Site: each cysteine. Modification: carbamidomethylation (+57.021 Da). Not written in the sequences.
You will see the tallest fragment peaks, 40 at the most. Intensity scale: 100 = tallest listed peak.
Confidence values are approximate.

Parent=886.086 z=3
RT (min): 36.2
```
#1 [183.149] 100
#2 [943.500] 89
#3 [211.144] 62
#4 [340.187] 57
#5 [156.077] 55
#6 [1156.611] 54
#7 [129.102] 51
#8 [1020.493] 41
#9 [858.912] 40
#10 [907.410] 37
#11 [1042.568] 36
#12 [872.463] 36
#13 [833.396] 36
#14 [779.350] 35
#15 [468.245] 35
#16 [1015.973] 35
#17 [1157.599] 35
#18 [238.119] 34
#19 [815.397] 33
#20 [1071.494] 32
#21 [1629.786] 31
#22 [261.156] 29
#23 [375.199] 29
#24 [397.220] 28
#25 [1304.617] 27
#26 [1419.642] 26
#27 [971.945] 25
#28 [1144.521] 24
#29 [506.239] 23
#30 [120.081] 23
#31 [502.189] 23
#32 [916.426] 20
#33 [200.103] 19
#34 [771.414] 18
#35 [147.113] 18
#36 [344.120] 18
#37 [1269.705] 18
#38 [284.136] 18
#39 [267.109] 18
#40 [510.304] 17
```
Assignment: ASPLEQAQDSPIDFHLQSWMNNK (prob. 0.99)
Explained intensity: 67%
Backbone bonds with an ion: 15 of 22
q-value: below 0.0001
Protein: Centrosomal protein of 192 kDa (CEP192, Q8TEP8)
Position in protein: 148-170
Protein's organism: Homo sapiens
Precursor neutral mass: 2655.236 Da
Order not shown by the fragments: A1-S2, P3-L4, E5-Q6, A7-Q8, P11-I12, F14-H15, S18-W19
Peak annotations:
m/z 147.113: y_1
m/z 261.156: y_2
m/z 375.199: y_3
m/z 506.239: y_4
m/z 779.350: y_6
m/z 907.410: y_7
m/z 1020.493: y_8
m/z 1304.617: y_10
m/z 1419.642: y_11
m/z 1629.786: y_13
m/z 815.397: y_13++
m/z 858.912: y_14++
m/z 916.426: y_15++
m/z 1015.973: y_17++
m/z 1144.521: y_19++
m/z 833.396: y_21+++
m/z 129.102: y_1-H2O
m/z 971.945: y_16-NH3++
m/z 1071.494: y_18-NH3++
m/z 238.119: b_3-H2O
m/z 183.149: int(PL-CO)
m/z 200.103: int(QA)
m/z 211.144: int(PL)
m/z 340.187: int(PLE)
m/z 468.245: int(PLEQ)
m/z 120.081: Imm-F
Probably co-isolated: ASNNDLNVATNFLLQH, 2+, precursor 885.94. Ions: y_1 156.077, y_2 284.136, y_3 397.220, b_5 502.189, y_4 510.304, y_6 771.414, y_7 872.463, y_8 943.500, y_9 1042.568, y_10 1156.611

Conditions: The biological material was derived from Homo sapiens. Recorded for this sample: material: stress granule immunoprecipitate; genotype: FUS P525L; treatment: anti-GFP pull-down (GFP-G3BP1); stress: sodium arsenite 0.5 mM. Proteins were digested with trypsin. Recorded with HCD fragmentation (instrument: Orbitrap Exploris 480).